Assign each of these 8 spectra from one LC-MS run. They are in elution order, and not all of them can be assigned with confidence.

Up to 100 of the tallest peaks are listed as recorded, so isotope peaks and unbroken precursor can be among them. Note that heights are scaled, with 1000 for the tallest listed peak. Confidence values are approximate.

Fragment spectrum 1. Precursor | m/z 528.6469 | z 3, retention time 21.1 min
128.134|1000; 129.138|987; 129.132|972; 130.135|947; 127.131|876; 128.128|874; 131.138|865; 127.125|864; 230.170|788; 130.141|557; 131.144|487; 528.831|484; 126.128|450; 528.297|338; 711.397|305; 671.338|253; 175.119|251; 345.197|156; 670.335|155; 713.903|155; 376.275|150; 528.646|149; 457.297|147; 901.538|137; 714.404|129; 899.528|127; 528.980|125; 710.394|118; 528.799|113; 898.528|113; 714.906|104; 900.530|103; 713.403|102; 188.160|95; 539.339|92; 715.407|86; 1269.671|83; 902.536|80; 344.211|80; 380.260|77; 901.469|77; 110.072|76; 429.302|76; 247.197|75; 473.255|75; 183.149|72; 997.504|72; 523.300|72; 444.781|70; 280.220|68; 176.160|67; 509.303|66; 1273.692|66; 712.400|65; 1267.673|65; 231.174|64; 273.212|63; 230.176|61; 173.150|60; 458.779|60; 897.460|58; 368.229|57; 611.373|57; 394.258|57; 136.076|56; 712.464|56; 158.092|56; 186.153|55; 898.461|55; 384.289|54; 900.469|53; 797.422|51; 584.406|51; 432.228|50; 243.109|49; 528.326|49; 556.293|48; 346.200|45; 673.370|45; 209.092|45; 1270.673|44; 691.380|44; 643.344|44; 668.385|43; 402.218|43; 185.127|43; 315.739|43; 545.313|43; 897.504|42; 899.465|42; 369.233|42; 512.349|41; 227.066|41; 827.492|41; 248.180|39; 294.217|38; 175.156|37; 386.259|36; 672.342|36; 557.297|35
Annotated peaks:
376.275	y1 +K[+229.1629]
539.339	y2 +Y
668.385	y3 +E
797.422	y4 +E
997.504	y6 +AE
294.217	b1++ +[+229.1629]-K[+229.1629]
394.258	b3++ +AE
458.779	b4++ +E
523.300	b5++ +E
899.528	b4-NH3
528.646	parent+++
136.076	immonium Y
230.170	tag ion
126.128	reporter ion
127.125	reporter ion
127.131	reporter ion
128.128	reporter ion
128.134	reporter ion
129.132	reporter ion
129.138	reporter ion
130.135	reporter ion
130.141	reporter ion
131.138	reporter ion
131.144	reporter ion
231.174	tag ion 13C
528.980	parent+++ 13C
900.530	b4-NH3 13C
Matches:
#1 [+229.1629]-K[+229.1629]AEEEYK[+229.1629] (0.99)
Mods: a TMT 6/10/11-plex tag on the N-terminus, a TMT 6/10/11-plex tag on K1 and a TMT 6/10/11-plex tag on K7 | Error: +0.9 ppm | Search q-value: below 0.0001 | Order taken from the database: A2-E3

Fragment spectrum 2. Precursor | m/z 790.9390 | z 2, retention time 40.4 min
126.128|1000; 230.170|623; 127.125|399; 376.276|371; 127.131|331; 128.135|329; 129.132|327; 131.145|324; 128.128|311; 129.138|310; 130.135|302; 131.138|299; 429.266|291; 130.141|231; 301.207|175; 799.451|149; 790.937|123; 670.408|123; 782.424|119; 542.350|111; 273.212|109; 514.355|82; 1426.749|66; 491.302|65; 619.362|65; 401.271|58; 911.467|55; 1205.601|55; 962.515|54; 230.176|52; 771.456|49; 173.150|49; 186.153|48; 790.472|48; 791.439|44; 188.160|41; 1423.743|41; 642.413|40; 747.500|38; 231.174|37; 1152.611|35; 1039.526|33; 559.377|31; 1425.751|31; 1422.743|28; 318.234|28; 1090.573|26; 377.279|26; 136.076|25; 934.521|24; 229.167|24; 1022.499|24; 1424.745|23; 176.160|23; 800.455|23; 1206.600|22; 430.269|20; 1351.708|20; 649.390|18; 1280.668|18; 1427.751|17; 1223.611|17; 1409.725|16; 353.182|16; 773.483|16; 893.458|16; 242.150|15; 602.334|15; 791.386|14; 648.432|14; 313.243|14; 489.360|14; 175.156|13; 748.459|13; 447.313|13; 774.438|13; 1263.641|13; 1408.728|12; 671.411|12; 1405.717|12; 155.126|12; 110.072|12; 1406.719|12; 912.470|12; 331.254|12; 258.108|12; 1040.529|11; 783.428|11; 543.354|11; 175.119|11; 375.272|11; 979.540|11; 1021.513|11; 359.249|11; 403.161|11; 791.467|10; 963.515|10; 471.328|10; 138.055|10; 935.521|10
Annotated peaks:
376.276	y1 +K[+229.1629]
491.302	y2 +D
619.362	y3 +Q
782.424	y4 +Y
911.467	y5 +E
1039.526	y6 +Q
1152.611	y7 +L
1280.668	y8 +Q
301.207	b1 +[+229.1629]-A
429.266	b2 +Q
542.350	b3 +L
670.408	b4 +Q
799.451	b5 +E
962.515	b6 +Y
1090.573	b7 +Q
1205.601	b8 +D
359.249	y1-NH3
602.334	y3-NH3
893.458	y5-H2O
1021.513	y6-H2O
1022.499	y6-NH3
1263.641	y8-NH3
273.212	a1
401.271	a2
514.355	a3
642.413	a4
771.456	a5
934.521	a6
790.937	parent++
242.150	internal-QL
258.108	internal-QE
136.076	immonium Y
230.170	tag ion
126.128	reporter ion
127.125	reporter ion
127.131	reporter ion
128.128	reporter ion
128.135	reporter ion
129.132	reporter ion
129.138	reporter ion
130.135	reporter ion
130.141	reporter ion
131.138	reporter ion
131.145	reporter ion
231.174	tag ion 13C
377.279	y1 13C
430.269	b2 13C
543.354	b3 13C
671.411	b4 13C
783.428	y4 13C
791.439	parent++ 13C
800.455	b5 13C
912.470	y5 13C
935.521	a6 13C
963.515	b6 13C
1040.529	y6 13C
1206.600	b8 13C
Matches:
#1 [+229.1629]-AQLQEYQDK[+229.1629] (0.99)
Mods: a TMT 6/10/11-plex tag on the N-terminus and a TMT 6/10/11-plex tag on K9 | Error: +1.4 ppm | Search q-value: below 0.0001 | Order taken from the database: none

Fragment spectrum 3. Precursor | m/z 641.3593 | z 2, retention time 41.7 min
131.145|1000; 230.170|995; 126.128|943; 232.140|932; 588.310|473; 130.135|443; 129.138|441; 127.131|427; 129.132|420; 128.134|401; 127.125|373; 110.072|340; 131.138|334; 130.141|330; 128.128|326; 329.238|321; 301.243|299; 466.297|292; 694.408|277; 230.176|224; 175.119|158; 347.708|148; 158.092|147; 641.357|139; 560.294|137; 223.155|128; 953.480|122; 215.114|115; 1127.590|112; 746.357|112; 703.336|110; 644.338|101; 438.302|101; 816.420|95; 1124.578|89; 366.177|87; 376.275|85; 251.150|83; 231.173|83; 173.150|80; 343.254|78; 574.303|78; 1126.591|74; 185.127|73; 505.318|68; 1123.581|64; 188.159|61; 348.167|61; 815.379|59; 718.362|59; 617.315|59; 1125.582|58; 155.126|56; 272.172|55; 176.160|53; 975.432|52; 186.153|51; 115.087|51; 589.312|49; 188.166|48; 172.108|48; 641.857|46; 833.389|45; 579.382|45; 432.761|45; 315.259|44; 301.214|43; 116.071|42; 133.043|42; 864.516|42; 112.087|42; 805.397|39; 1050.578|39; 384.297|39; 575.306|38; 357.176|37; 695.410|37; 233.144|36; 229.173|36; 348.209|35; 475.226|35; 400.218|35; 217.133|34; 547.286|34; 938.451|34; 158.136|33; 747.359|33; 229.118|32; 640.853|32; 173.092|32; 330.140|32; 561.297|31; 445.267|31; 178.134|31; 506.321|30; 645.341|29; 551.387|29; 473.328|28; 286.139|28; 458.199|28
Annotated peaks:
175.119	y1 +R
232.140	y2 +G
475.226	y5 +GAD
588.310	y6 +I
703.336	y7 +D
816.420	y8 +I
953.480	y9 +H
329.238	b1 +[+229.1629]-V
466.297	b2 +H
579.382	b3 +I
694.408	b4 +D
864.516	b6 +IG
432.761	b6++
1050.578	b8 +AD
158.092	y1-NH3
215.114	y2-NH3
330.140	y3-NH3
458.199	y5-NH3
301.243	a1
438.302	a2
551.387	a3
641.357	parent++
223.155	internal-HI-CO
229.118	internal-ID
251.150	internal-HI
286.139	internal-DIG
357.176	internal-DIGA
366.177	internal-HID
110.072	immonium H
112.087	immonium R-NH3
230.170	tag ion
126.128	reporter ion
127.125	reporter ion
127.131	reporter ion
128.128	reporter ion
128.134	reporter ion
129.132	reporter ion
129.138	reporter ion
130.135	reporter ion
130.141	reporter ion
131.138	reporter ion
131.145	reporter ion
231.173	tag ion 13C
233.144	y2 13C
589.312	y6 13C
641.857	parent++ 13C
695.410	b4 13C
Matches:
#1 [+229.1629]-VHIDIGADGR (0.99)
Mods: a TMT 6/10/11-plex tag on the N-terminus | Error: +0.0 ppm | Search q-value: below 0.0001 | Order taken from the database: A7-D8

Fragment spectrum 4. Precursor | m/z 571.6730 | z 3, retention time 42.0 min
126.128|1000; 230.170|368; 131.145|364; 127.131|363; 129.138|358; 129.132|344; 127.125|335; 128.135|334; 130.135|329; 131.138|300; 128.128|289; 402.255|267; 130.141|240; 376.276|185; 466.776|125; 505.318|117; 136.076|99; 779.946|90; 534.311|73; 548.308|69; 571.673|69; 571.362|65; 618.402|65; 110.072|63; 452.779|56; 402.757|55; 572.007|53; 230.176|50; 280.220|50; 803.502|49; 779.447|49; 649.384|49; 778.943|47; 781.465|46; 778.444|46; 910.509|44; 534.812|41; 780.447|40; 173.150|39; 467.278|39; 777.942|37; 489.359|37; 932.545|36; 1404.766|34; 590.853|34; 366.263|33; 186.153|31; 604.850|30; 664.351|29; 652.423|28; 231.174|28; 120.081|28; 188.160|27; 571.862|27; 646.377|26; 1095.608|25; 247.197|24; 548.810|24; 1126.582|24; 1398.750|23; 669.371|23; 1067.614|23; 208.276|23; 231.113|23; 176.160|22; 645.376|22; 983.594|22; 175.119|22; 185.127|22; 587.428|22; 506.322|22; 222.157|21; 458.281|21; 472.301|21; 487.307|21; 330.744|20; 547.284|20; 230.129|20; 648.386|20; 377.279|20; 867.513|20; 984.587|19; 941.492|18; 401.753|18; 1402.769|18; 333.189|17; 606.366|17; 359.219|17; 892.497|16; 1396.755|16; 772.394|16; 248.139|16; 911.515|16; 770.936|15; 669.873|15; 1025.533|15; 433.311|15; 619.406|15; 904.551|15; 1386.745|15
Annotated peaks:
376.276	y1 +K[+229.1629]
505.318	y2 +E
618.402	y3 +L
781.465	y4 +Y
910.509	y5 +E
1025.533	y6 +D
1126.582	y7 +T
587.428	b1 +[+229.1629]-K[+229.1629]
803.502	b3 +TD
402.255	b3++
932.545	b4 +E
466.776	b4++
1095.608	b5 +Y
548.308	b5++
604.850	b6++ +L
669.371	b7++ +E
487.307	y2-H2O
892.497	y5-H2O
904.551	a4
1067.614	a5
571.673	parent+++
136.076	immonium Y
230.170	tag ion
126.128	reporter ion
127.125	reporter ion
127.131	reporter ion
128.128	reporter ion
128.135	reporter ion
129.132	reporter ion
129.138	reporter ion
130.135	reporter ion
130.141	reporter ion
131.138	reporter ion
131.145	reporter ion
231.174	tag ion 13C
377.279	y1 13C
402.757	b3++ 13C
467.278	b4++ 13C
506.322	y2 13C
548.810	b5++ 13C
572.007	parent+++ 13C
619.406	y3 13C
669.873	b7++ 13C
911.515	y5 13C
Matches:
#1 [+229.1629]-K[+229.1629]TDEYLEK[+229.1629] (0.99)
Mods: a TMT 6/10/11-plex tag on the N-terminus, a TMT 6/10/11-plex tag on K1 and a TMT 6/10/11-plex tag on K8 | Error: +0.4 ppm | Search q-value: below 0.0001 | Order taken from the database: none

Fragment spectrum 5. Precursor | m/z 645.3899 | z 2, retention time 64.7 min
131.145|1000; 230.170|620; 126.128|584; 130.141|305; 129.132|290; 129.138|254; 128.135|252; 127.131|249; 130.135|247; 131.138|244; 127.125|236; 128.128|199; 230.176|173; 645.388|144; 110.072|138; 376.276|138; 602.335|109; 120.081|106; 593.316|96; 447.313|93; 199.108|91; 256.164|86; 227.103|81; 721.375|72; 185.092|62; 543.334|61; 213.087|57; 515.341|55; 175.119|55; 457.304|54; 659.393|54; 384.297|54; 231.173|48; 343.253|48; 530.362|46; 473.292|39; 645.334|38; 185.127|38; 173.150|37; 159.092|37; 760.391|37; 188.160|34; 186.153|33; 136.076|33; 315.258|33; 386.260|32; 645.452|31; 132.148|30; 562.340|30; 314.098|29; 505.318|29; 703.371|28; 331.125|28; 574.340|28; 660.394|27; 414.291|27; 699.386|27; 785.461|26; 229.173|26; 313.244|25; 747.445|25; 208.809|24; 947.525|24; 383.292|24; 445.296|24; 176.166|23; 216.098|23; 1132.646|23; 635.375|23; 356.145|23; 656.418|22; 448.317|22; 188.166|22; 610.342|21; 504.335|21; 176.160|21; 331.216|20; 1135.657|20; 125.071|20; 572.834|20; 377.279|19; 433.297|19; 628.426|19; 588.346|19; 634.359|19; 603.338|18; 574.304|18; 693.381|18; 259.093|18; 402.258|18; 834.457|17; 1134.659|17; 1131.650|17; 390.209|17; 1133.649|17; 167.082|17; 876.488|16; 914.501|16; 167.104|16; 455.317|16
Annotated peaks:
376.276	y1 +K[+229.1629]
505.318	y2 +E
634.359	y3 +E
747.445	y4 +L
876.488	y5 +E
947.525	y6 +A
343.253	b1 +[+229.1629]-L
414.291	b2 +A
543.334	b3 +E
656.418	b4 +L
785.461	b5 +E
914.501	b6 +E
315.258	a1
515.341	a3
628.426	a4
645.388	parent++
230.170	tag ion
126.128	reporter ion
127.125	reporter ion
127.131	reporter ion
128.128	reporter ion
128.135	reporter ion
129.132	reporter ion
129.138	reporter ion
130.135	reporter ion
130.141	reporter ion
131.138	reporter ion
131.145	reporter ion
132.148	reporter ion 13C
231.173	tag ion 13C
377.279	y1 13C
Matches:
#1 [+229.1629]-LAELEEK[+229.1629] (0.45)
#2 [+229.1629]-IAELEEK[+229.1629] (0.45)
I/L variants: identical fragment masses.

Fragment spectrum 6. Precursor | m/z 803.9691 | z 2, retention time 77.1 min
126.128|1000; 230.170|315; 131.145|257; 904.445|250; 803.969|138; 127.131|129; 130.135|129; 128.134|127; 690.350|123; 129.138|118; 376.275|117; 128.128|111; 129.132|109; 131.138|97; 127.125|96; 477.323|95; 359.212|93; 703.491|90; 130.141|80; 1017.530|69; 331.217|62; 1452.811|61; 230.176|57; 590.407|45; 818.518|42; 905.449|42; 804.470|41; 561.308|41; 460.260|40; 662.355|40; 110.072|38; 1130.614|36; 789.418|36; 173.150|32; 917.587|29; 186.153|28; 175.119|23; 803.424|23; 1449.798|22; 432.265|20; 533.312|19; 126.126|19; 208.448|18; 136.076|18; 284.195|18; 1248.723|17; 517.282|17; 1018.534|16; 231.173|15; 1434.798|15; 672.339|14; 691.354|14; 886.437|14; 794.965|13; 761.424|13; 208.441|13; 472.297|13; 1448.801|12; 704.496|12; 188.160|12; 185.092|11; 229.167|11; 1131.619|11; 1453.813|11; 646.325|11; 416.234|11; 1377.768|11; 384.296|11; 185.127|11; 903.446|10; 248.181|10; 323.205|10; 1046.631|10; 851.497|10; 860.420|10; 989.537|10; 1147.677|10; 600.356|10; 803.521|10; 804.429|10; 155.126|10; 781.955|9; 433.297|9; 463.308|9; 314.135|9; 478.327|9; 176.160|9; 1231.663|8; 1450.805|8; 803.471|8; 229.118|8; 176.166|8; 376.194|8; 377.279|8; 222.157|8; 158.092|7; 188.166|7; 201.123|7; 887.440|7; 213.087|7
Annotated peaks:
376.275	y1 +K[+229.1629]
477.323	y2 +T
590.407	y3 +L
703.491	y4 +L
818.518	y5 +D
917.587	y6 +V
1046.631	y7 +E
1147.677	y8 +T
1248.723	y9 +T
359.212	b1 +[+229.1629]-E
460.260	b2 +T
561.308	b3 +T
690.350	b4 +E
789.418	b5 +V
904.445	b6 +D
1017.530	b7 +L
1130.614	b8 +L
1231.663	b9 +T
672.339	b4-H2O
886.437	b6-H2O
331.217	a1
432.265	a2
533.312	a3
662.355	a4
761.424	a5
989.537	a7
794.965	parent-H2O++
803.969	parent++
201.123	internal-EV-CO
229.118	internal-EV
230.170	tag ion
126.126	reporter ion
126.128	reporter ion
127.125	reporter ion
127.131	reporter ion
128.128	reporter ion
128.134	reporter ion
129.132	reporter ion
129.138	reporter ion
130.135	reporter ion
130.141	reporter ion
131.138	reporter ion
131.145	reporter ion
231.173	tag ion 13C
377.279	y1 13C
478.327	y2 13C
691.354	b4 13C
704.496	y4 13C
804.470	parent++ 13C
887.440	b6-H2O 13C
905.449	b6 13C
1018.534	b7 13C
1131.619	b8 13C
Matches:
#1 [+229.1629]-ETTEVDLLTK[+229.1629] (0.99)
Mods: a TMT 6/10/11-plex tag on the N-terminus and a TMT 6/10/11-plex tag on K10 | Error: +0.3 ppm | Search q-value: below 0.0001 | Order taken from the database: none

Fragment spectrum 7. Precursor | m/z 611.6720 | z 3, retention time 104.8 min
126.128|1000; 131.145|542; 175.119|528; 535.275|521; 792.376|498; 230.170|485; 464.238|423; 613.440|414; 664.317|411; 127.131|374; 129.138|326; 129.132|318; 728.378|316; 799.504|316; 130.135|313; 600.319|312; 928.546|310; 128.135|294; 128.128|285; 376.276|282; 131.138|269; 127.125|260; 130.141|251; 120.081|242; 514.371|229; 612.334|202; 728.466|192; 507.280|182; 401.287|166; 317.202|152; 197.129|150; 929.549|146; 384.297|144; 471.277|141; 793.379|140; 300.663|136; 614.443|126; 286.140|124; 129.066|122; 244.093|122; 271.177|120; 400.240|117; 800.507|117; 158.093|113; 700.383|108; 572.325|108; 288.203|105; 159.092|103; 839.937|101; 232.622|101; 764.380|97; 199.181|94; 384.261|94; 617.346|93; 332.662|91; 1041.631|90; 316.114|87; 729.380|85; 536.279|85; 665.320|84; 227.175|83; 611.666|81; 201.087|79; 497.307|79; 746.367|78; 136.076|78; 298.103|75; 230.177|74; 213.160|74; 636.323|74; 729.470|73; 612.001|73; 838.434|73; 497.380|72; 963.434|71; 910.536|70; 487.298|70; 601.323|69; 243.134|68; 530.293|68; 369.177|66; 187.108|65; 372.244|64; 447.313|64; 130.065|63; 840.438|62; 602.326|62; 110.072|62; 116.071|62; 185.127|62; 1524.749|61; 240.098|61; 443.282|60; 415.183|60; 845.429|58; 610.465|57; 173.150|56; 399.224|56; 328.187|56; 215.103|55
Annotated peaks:
175.119	y1 +R
288.203	y2 +L
401.287	y3 +L
514.371	y4 +I
613.440	y5 +V
728.466	y6 +D
799.504	y7 +A
928.546	y8 +E
1041.631	y9 +I
317.202	b1 +[+229.1629]-S
464.238	b2 +M[+15.9949]
535.275	b3 +A
664.317	b4 +E
792.376	b5 +Q
158.093	y1-NH3
271.177	y2-NH3
384.261	y3-NH3
910.536	y8-H2O
400.240	b2-CH4SO
471.277	b3-CH4SO
600.319	b4-CH4SO
728.378	b5-CH4SO
507.280	a3
636.323	a4
764.380	a5
187.108	internal-DV-CO
199.181	internal-IL-CO
201.087	internal-AE
213.160	internal-VI
215.103	internal-DV
227.175	internal-IL
243.134	internal-IE
286.140	internal-ADV
298.103	internal-EAD-H2O
316.114	internal-EAD
328.187	internal-DVI
399.224	internal-ADVI
415.183	internal-EADV
230.170	tag ion
126.128	reporter ion
127.125	reporter ion
127.131	reporter ion
128.128	reporter ion
128.135	reporter ion
129.132	reporter ion
129.138	reporter ion
130.135	reporter ion
130.141	reporter ion
131.138	reporter ion
131.145	reporter ion
536.279	b3 13C
601.323	b4-CH4SO 13C
614.443	y5 13C
665.320	b4 13C
729.380	b5-CH4SO 13C
729.470	y6 13C
793.379	b5 13C
800.507	y7 13C
929.549	y8 13C
Matches:
#1 [+229.1629]-SM[+15.9949]AEQIEADVILLR (0.99)
Mods: a TMT 6/10/11-plex tag on the N-terminus and oxidation on M2 | Error: +1.4 ppm | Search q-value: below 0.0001 | Order taken from the database: none

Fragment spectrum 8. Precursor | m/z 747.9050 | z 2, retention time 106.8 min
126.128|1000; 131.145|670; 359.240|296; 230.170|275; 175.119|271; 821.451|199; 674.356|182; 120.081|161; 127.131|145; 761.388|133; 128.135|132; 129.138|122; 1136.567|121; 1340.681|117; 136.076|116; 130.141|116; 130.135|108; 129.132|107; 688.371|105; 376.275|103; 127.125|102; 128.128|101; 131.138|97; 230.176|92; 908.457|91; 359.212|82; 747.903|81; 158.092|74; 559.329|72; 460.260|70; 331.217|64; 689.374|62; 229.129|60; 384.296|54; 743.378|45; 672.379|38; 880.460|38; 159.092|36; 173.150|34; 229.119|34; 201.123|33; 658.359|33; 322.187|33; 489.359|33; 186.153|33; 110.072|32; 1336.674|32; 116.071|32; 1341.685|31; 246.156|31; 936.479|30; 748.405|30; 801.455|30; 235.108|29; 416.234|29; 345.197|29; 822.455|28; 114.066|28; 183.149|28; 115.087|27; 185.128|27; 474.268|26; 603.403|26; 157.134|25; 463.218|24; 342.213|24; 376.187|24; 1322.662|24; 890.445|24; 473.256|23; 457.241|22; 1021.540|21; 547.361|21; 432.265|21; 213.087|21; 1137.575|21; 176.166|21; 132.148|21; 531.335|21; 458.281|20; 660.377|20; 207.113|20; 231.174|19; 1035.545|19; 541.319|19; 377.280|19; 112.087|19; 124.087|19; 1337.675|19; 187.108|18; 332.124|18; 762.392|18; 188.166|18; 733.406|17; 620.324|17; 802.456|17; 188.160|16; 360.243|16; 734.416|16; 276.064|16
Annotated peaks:
175.119	y1 +R
246.156	y2 +A
359.240	y3 +L
474.268	y4 +D
821.451	y7 +SFL
936.479	y8 +D
1035.545	y9 +V
359.212	b1 +[+229.1629]-E
460.260	b2 +T
559.329	b3 +V
674.356	b4 +D
761.388	b5 +S
908.457	b6 +F
1021.540	b7 +L
1136.567	b8 +D
158.092	y1-NH3
229.129	y2-NH3
342.213	y3-NH3
457.241	y4-NH3
541.319	b3-H2O
743.378	b5-H2O
890.445	b6-H2O
331.217	a1
432.265	a2
531.335	a3
880.460	a6
747.903	parent++
157.134	internal-LA-CO
185.128	internal-LA
201.123	internal-TV
207.113	internal-SF-CO
229.119	internal-LD
235.108	internal-SF
376.187	internal-FLD
463.218	internal-DSFL
112.087	immonium R-NH3
120.081	immonium F
230.170	tag ion
126.128	reporter ion
127.125	reporter ion
127.131	reporter ion
128.128	reporter ion
128.135	reporter ion
129.132	reporter ion
129.138	reporter ion
130.135	reporter ion
130.141	reporter ion
131.138	reporter ion
131.145	reporter ion
132.148	reporter ion 13C
231.174	tag ion 13C
360.243	y3 13C
748.405	parent++ 13C
762.392	b5 13C
822.455	y7 13C
1137.575	b8 13C
Matches:
#1 [+229.1629]-ETVDSFLDLAR (0.99)
Mods: a TMT 6/10/11-plex tag on the N-terminus | Error: +1.7 ppm | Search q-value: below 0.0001 | Order taken from the database: none

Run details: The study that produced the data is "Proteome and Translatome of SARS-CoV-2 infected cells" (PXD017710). Material from Homo sapiens was analysed. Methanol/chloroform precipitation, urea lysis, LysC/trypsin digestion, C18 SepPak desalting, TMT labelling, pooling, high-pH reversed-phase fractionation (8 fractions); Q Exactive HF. Proteolysis was carried out with trypsin. The peptide ions were fragmented by HCD; the mass spectrometer was Q Exactive HF.